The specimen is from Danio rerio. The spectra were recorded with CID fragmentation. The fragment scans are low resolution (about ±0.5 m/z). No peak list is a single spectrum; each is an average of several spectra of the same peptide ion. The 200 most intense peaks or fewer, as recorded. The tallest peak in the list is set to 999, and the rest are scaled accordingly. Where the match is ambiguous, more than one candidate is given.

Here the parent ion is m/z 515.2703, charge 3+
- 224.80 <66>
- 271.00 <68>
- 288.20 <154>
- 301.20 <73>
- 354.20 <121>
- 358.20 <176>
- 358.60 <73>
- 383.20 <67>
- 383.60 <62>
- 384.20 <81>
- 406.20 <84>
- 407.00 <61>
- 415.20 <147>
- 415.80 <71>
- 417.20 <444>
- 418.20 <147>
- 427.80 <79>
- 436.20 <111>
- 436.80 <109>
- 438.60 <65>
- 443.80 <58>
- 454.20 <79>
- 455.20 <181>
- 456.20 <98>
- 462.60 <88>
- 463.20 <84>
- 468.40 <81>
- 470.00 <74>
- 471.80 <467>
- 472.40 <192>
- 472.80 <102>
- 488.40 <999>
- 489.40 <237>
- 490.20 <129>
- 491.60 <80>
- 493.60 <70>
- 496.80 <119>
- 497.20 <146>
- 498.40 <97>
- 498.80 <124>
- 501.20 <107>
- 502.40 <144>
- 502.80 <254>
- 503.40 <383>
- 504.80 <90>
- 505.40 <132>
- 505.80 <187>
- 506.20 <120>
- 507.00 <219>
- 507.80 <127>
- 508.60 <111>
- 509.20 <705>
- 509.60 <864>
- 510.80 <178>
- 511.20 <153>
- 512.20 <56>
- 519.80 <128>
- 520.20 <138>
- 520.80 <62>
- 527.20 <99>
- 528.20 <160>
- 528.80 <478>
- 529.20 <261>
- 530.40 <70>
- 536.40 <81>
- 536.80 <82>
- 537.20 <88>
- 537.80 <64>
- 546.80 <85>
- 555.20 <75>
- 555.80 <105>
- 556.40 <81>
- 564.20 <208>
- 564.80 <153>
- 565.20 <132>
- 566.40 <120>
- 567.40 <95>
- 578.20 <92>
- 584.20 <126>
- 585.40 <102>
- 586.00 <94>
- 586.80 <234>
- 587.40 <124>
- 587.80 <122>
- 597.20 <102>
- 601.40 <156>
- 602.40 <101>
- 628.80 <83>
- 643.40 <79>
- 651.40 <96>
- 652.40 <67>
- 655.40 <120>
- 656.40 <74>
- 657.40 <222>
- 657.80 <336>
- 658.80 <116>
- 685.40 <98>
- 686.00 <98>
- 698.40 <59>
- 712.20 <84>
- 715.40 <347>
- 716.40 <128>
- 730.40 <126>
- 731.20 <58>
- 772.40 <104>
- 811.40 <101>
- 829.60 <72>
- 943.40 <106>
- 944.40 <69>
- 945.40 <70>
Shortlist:
- EIETEAGVNLAELR - very high, 99%
Intensity explained: 36% | Order not shown by the fragments: E1-I2, A6-G7
Peaks accounted for: 488.40 y(4) | 509.60 p-H2O+++ | 528.80 b(10)++ | 471.80 y(9)++ | 417.20 y(3) | 715.40 y(6) | 489.40 y(4) isotope | 586.80 y(11)++ | 455.20 b(4)-H2O | 601.40 y(5) | 288.20 y(2) | 418.20 y(3) isotope | 415.20 b(8)++ | 716.40 y(6) isotope | 730.40 b(7) | 354.20 b(3)-H2O | 943.40 b(9) | 685.40 b(13)++ | 651.40 y(12)++ | 628.80 b(12)++ | 536.40 y(10)++ | 301.20 y(5)++ | 944.40 b(9) isotope | 698.40 y(6)-NH3